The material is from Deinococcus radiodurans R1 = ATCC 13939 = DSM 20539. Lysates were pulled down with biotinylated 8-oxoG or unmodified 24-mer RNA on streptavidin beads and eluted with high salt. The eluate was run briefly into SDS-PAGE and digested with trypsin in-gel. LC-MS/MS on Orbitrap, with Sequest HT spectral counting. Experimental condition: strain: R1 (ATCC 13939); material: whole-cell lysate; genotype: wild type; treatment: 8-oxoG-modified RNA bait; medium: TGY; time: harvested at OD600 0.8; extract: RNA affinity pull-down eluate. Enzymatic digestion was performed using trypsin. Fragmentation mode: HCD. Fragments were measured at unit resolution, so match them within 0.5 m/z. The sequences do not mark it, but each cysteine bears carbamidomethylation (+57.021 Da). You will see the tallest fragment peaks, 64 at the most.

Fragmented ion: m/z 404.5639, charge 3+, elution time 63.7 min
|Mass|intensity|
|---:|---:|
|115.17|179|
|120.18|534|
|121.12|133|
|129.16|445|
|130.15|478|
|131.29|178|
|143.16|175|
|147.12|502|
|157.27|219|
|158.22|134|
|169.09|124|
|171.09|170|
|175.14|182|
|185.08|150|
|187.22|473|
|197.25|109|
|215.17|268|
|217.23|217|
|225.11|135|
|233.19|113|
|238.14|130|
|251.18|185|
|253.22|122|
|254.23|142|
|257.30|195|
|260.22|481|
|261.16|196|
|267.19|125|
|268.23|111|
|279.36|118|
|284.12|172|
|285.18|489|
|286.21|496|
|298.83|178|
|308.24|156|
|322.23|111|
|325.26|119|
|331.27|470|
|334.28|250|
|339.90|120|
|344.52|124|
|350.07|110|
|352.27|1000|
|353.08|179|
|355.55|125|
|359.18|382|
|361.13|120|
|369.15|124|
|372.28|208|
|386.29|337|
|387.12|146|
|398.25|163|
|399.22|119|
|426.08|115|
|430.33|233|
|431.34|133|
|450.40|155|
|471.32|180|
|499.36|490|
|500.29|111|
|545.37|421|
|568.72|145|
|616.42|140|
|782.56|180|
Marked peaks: F immonium (120.18); y1-H2O (129.16); y1 (147.12); a2 (187.22); b2 (215.17); y2 (260.22); b5^2 (298.83); y3 (331.27); b6^2 or b3-H2O (334.28); b3 (352.27); b3+i (353.08); y4 (430.33); a4 (471.32); y9^2 or b4 (499.36); y5 (545.37); y6 (616.42)
Putative IDs:
* TIHFPADVALK, 99%
Modified residues: none
Theoretical neutral mass: 1210.6710 Da
Precursor error: -0.9 ppm
Backbone bonds with an ion: 8 of 10
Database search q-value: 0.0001
Protein: Yellow-related protein (DR_1790, Q9RTH4)
Taxon: Deinococcus radiodurans
Observed mass: 1210.670 Da